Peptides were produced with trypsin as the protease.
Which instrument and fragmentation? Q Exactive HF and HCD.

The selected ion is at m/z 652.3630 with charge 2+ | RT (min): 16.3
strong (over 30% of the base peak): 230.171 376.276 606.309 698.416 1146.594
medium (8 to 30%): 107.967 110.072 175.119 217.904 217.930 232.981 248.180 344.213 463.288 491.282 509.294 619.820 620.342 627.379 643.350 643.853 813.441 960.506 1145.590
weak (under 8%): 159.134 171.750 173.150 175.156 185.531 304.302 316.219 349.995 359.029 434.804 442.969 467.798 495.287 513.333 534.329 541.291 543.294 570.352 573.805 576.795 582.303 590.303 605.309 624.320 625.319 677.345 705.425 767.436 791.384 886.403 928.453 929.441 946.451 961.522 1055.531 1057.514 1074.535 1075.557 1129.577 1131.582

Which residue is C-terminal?
K, that is, lysine.

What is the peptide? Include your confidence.
* [TMT6plex]-NFN[Deamidated]AGGHK[TMT6plex] - 0.99

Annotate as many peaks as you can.
376.28 is y_1, 513.33 is y_2, 570.35 is y_3, 627.38 is y_4, 698.42 is y_5, 813.44 is y_6, 960.51 is y_7, 344.21 is b_1, 491.28 is b_2, 606.31 is b_3, 677.35 is b_4, 791.38 is b_6, 928.45 is b_7, 316.22 is a_1, 463.29 is a_2, 643.35 is parent-H2O^2, 643.85 is parent-NH3^2, 110.07 is imm H, 230.17 is tag ion

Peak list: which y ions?
y1, y2, y3, y4, y5, y6 and y7.

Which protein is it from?
Non-selective voltage-gated ion channel VDAC3 (Vdac3, Q9R1Z0), residues 267 to 274.